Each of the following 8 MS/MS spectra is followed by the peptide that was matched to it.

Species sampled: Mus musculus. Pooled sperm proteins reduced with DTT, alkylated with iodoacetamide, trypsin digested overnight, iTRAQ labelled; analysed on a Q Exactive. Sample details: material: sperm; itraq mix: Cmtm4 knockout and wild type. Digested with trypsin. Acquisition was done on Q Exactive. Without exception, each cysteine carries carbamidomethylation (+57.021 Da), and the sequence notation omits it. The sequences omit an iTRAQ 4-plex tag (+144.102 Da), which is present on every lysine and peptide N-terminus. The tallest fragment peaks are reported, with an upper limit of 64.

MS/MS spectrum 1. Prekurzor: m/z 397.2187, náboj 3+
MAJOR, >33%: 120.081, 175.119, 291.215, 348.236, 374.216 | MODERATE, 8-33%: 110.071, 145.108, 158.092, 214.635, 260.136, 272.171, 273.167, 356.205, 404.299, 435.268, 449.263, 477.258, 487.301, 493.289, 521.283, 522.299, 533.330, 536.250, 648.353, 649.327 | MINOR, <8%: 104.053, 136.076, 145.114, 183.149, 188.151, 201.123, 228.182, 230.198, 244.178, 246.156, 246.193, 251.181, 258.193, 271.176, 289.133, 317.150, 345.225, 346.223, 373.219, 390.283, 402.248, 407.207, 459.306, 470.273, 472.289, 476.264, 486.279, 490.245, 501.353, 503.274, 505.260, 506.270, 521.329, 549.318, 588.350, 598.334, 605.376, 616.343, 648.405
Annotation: 291.215 -> y1 +K | 348.236 -> y2 +G | 435.268 -> y3 +S | 522.299 -> y4 +S | 273.167 -> b1 +Q | 374.216 -> b2 +T | 521.283 -> b3 +F | 356.205 -> b2-18 | 503.274 -> b3-18 | 346.223 -> a2 | 493.289 -> a3 | 120.081 -> imm. F | 145.108 -> cleaved tag
Matches:
  QTFFSSGK 99%
Error: -3.3 ppm; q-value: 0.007; Observed mass: 1188.634 Da; Order not fixed by the main ion series: none

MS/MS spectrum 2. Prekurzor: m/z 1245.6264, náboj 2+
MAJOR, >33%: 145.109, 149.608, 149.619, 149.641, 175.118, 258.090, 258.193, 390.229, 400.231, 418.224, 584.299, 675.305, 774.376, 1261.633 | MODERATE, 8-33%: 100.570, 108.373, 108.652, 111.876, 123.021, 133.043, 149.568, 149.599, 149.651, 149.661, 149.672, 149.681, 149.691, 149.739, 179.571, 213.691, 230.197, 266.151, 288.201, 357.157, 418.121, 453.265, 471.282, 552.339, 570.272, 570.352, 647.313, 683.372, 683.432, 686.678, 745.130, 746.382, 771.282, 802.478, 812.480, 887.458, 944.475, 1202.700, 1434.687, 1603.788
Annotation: 175.118 -> y1 +R | 802.478 -> y7 | 1261.633 -> y11 | 1603.788 -> y15 | 258.193 -> b1 +L | 418.224 -> b2 +C | 675.305 -> b4 +PC | 774.376 -> b5 +V | 887.458 -> b6 +L | 944.475 -> b7 +G | 230.197 -> a1 | 390.229 -> a2 | 647.313 -> a4 | 746.382 -> a5 | 357.157 -> int PCV | 418.121 -> int CPC | 133.043 -> imm. C(cam) | 145.109 -> cleaved tag
Matches:
  LCPCVLGLGDNSEELSSLVQR 90%
Error: +0.3 ppm; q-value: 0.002; Observed mass: 2489.238 Da; Order not fixed by the main ion series: P3-C4, L8-D10, N11-E14, L15-Q20

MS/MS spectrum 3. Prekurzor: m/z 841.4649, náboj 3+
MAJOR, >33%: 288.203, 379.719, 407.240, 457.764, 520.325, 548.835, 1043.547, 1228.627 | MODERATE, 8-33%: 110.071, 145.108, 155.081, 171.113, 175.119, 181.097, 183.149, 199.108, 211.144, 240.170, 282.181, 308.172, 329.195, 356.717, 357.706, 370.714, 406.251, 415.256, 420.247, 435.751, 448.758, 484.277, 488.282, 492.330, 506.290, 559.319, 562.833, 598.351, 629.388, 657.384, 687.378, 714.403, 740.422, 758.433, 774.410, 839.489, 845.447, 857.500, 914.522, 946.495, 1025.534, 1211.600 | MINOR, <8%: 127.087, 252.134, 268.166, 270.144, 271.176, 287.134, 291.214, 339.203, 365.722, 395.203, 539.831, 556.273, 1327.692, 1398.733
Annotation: 175.119 -> y1 +R | 288.203 -> y2 +L | 488.282 -> y4 +AE | 559.319 -> y5 +A | 687.378 -> y6 +Q | 774.410 -> y7 +S | 845.447 -> y8 +A | 946.495 -> y9 +T | 1043.547 -> y10 +P | 1228.627 -> y12 +GQ | 1327.692 -> y13 +V | 1398.733 -> y14 +A | 308.172 -> b1 +Y | 407.240 -> b2 +V | 520.325 -> b3 +I | 657.384 -> b4 +H | 329.195 -> b4^2 | 758.433 -> b5 +T | 379.719 -> b5^2 | 857.500 -> b6 +V | 914.522 -> b7 +G | 457.764 -> b7^2 | 506.290 -> b8^2 +P | 562.833 -> b9^2 +I | 598.351 -> b10^2 +A | 740.422 -> b13^2 +VGQ | 271.176 -> y2-17 | 1025.534 -> y10-18 | 1211.600 -> y12-17 | 370.714 -> b5-18^2 | 420.247 -> b6-18^2 | 448.758 -> b7-18^2 | 492.330 -> a3 | 629.388 -> a4 | 127.087 -> int GP-28 | 155.081 -> int GP | 171.113 -> int AV | 181.097 -> int PT-18 | 183.149 -> int PI-28 | 199.108 -> int PT | 211.144 -> int PI | 252.134 -> int PTA-18 | 268.166 -> int GPI | 270.144 -> int PTA | 282.181 -> int PIA | 287.134 -> int ASQ | 339.203 -> int GPIA | 395.203 -> int HTVG | 556.273 -> int PTASQA | 110.071 -> imm. H | 145.108 -> cleaved tag
Matches:
  YVIHTVGPIAVGQPTASQAAELR 99%
Error: -1.8 ppm; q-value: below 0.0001; Observed mass: 2521.373 Da; Order not fixed by the main ion series: G12-Q13, A20-E21

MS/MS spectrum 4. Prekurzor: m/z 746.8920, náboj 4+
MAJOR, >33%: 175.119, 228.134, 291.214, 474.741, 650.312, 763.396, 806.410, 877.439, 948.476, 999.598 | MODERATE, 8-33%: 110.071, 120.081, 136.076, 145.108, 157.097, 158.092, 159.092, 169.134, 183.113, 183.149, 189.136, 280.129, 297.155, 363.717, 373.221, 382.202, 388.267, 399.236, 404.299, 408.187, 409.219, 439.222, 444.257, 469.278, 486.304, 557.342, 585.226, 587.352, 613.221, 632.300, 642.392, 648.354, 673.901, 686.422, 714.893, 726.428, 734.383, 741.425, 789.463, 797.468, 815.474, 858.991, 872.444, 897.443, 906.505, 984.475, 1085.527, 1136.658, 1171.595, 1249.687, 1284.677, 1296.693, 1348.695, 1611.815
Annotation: 175.119 -> y1 +R | 486.304 -> y4 +PTI | 642.392 -> y6 +GV | 789.463 -> y7 +F | 999.598 -> y9 +PI | 1136.658 -> y10 +H | 1296.693 -> y11 +C | 1611.815 -> y14 +PSM | 806.410 -> y14^2 | 650.312 -> b5 | 763.396 -> b6 +I | 877.439 -> b7 +N | 948.476 -> b8 +A | 158.092 -> y1-17 | 469.278 -> y4-17 | 632.300 -> b5-18 | 984.475 -> b18-18^2 | 157.097 -> int VG | 228.134 -> int IN | 613.221 -> int PSMCH | 110.071 -> imm. H | 120.081 -> imm. F | 145.108 -> cleaved tag
Matches:
  TTSSEINAVVGAVPSMCHPIFGVPTIR 90%
Error: +0.3 ppm; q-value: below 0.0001; Observed mass: 2983.539 Da; Order not fixed by the main ion series: T1-E5, V9-V13, P14-M16, P19-I20, G22-V23, P24-I26

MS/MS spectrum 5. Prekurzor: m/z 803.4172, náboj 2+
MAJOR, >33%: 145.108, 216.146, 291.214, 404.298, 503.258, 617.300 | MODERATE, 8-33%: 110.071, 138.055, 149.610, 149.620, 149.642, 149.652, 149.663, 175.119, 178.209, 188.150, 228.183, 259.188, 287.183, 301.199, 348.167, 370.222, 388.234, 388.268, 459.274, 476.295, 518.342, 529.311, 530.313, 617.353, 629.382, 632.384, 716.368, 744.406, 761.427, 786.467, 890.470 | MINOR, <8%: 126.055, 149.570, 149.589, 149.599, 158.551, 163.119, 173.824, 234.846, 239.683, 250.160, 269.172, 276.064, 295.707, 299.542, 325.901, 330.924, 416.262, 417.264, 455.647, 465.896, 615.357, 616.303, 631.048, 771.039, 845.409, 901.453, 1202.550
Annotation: 291.214 -> y1 +K | 404.298 -> y2 +L | 518.342 -> y3 +N | 632.384 -> y4 +N | 761.427 -> y5 +E | 890.470 -> y6 +E | 216.146 -> b1 +A | 287.183 -> b2 +A | 388.234 -> b3 +T | 503.258 -> b4 +D | 617.300 -> b5 +N | 716.368 -> b6 +V | 845.409 -> b7 +E | 615.357 -> y4-17 | 744.406 -> y5-17 | 269.172 -> b2-18 | 370.222 -> b3-18 | 188.150 -> a1 | 259.188 -> a2 | 145.108 -> cleaved tag
Matches:
  AATDNVEENNLK 99%
Error: -3.2 ppm; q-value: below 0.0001; Observed mass: 1604.820 Da; Order not fixed by the main ion series: none

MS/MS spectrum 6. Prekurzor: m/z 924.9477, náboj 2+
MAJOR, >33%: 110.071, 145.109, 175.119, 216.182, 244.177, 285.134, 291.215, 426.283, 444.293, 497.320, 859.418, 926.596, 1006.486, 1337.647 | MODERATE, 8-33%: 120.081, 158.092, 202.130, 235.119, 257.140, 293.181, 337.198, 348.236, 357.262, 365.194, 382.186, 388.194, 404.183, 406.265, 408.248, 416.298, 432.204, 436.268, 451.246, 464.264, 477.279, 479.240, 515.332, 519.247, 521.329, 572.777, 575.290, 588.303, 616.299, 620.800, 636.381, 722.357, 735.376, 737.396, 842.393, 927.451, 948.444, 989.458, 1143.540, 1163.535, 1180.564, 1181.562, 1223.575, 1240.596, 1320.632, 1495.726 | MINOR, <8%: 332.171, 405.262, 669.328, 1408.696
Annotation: 291.215 -> y1 +K | 348.236 -> y2 +G | 477.279 -> y3 +E | 737.396 -> y5 +PY | 202.130 -> b1 +G | 365.194 -> b2 +Y | 464.264 -> b3 +V | 337.198 -> a2 | 436.268 -> a3 | 145.109 -> cleaved tag
Matches:
  GYVSCALGCPYEGK 90%
Error: +1.0 ppm; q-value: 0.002; Observed mass: 1847.881 Da; Order not fixed by the main ion series: S4-C9, P10-Y11

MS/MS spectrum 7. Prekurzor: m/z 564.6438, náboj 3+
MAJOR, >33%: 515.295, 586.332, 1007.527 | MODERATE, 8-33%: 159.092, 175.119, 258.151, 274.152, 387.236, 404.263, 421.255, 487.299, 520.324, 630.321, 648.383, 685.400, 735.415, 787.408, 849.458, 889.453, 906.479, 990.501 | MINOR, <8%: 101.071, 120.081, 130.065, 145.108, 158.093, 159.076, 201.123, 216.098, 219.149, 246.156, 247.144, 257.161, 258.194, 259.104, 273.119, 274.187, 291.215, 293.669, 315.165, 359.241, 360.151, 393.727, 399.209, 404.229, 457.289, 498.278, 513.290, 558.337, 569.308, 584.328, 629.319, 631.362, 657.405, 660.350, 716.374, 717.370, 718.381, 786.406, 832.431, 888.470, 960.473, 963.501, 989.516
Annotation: 175.119 -> y1 +R | 274.187 -> y2 +V | 421.255 -> y3 +F | 520.324 -> y4 +V | 648.383 -> y5 +Q | 735.415 -> y6 +S | 849.458 -> y7 +N | 906.479 -> y8 +G | 1007.527 -> y9 +T | 274.152 -> b1 +E | 387.236 -> b2 +I | 515.295 -> b3 +Q | 586.332 -> b4 +A | 685.400 -> b5 +V | 158.093 -> y1-17 | 257.161 -> y2-17 | 404.229 -> y3-17 | 631.362 -> y5-17 | 832.431 -> y7-17 | 888.470 -> y8-18 | 889.453 -> y8-17 | 989.516 -> y9-18 | 990.501 -> y9-17 | 569.308 -> b4-17 | 246.156 -> a1 | 359.241 -> a2 | 487.299 -> a3 | 558.337 -> a4 | 657.405 -> a5 | 159.076 -> int TG | 201.123 -> int VT | 216.098 -> int SQ | 219.149 -> int VF-28 | 247.144 -> int VF | 259.104 -> int GNS | 273.119 -> int TGN | 315.165 -> int SQV | 360.151 -> int TGNS | 101.071 -> imm. Q | 120.081 -> imm. F | 145.108 -> cleaved tag
Matches:
  EIQAVTGNSQVFVR 99%
Error: -1.7 ppm; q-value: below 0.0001; Observed mass: 1690.910 Da; Order not fixed by the main ion series: none

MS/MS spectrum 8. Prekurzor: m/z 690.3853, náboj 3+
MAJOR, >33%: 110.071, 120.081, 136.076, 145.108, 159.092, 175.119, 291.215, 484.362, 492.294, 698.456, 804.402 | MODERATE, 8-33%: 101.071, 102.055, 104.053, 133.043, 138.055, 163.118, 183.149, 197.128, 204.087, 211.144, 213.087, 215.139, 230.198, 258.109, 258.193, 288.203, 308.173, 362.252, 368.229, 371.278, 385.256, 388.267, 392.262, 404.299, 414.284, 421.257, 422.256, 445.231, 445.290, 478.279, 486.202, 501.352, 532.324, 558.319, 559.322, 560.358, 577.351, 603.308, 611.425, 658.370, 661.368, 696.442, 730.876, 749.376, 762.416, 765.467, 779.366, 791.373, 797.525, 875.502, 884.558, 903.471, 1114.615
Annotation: 175.119 -> y1 +R | 288.203 -> y2 +L | 611.425 -> y5 +PII | 698.456 -> y6 +S | 797.525 -> y7 +V | 884.558 -> y8 +S | 1114.615 -> y10 +DD | 258.193 -> b1 +L | 371.278 -> b2 +I | 484.362 -> b3 +L | 696.442 -> b5 +PD | 230.198 -> a1 | 486.202 -> int LPDC | 133.043 -> imm. C(cam) | 145.108 -> cleaved tag
Matches:
  LILPDCVDDSVSPIILR 99%
Error: -0.9 ppm; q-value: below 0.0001; Observed mass: 2068.134 Da; Order not fixed by the main ion series: P4-D5, C6-V7, P13-I15